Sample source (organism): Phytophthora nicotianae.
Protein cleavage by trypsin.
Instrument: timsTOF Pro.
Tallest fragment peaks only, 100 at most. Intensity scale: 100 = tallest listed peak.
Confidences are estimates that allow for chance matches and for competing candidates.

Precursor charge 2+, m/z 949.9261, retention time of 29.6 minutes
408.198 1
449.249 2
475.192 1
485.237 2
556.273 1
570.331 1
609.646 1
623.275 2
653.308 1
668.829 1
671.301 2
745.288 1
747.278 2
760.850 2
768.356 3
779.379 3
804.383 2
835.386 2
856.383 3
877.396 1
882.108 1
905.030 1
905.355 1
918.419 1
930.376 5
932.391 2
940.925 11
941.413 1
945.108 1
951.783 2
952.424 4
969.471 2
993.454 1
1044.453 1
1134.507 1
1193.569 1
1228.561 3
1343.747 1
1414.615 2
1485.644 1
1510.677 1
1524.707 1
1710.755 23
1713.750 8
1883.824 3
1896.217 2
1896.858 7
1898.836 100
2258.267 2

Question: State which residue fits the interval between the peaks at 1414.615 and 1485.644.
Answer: A difference of 71.029 is observed; it matches alanine (A), residue mass 71.037.

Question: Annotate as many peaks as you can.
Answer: 623.28 y5 | 930.38 y7 | 1414.62 y12 | 1485.64 y13 | 1710.76 y15 | 485.24 b5 | 556.27 b6 | 671.30 b7 | 856.38 b9 | 969.47 b10 | 940.93 parent-H2O²⁺ | 941.41 parent-NH3²⁺ | 1898.84 parent

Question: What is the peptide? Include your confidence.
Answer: TSPQAADGQIC[Carbamidomethyl]FFDADR
Estimated probability: 0.99

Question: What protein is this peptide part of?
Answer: LNR domain-containing protein (L916_03814, W2JIK5), residues 757 to 773 (other genes whose proteins hold it: 6).